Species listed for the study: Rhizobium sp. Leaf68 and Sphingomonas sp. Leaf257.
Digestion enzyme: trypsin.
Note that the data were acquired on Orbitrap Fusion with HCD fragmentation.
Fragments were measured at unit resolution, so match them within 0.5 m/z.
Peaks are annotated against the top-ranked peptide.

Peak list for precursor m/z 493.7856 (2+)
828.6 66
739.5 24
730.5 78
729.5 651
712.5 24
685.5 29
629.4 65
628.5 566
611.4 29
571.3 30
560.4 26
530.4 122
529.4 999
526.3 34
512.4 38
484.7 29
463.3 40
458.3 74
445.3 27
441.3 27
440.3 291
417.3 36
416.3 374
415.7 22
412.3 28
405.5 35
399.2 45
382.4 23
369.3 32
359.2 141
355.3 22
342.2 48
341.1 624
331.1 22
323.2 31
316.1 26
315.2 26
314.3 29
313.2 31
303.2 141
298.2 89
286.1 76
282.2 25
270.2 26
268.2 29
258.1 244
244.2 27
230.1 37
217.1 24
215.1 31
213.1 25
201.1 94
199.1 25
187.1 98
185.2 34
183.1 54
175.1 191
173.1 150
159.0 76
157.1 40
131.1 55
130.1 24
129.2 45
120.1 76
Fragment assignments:
m/z 529.4: y5
m/z 729.5: y7
m/z 341.1: b4-H2O
m/z 628.5: y6
m/z 440.3: b5-H2O
m/z 258.1: b3
m/z 175.1: y1
m/z 359.2: b4
m/z 530.4: y5 M+1
m/z 187.1: b2
m/z 730.5: y7 M+1
m/z 458.3: b5
m/z 629.4: y6 M+1
m/z 157.1: y1-H2O
m/z 512.4: y5-NH3
m/z 230.1: a3
m/z 611.4: y6-NH3
m/z 412.3: y4-H2O
m/z 441.3: b5-H2O M+1
m/z 712.5: y7-NH3
m/z 331.1: a4
Possible sequences:
1. EGATVVLAAR - 80%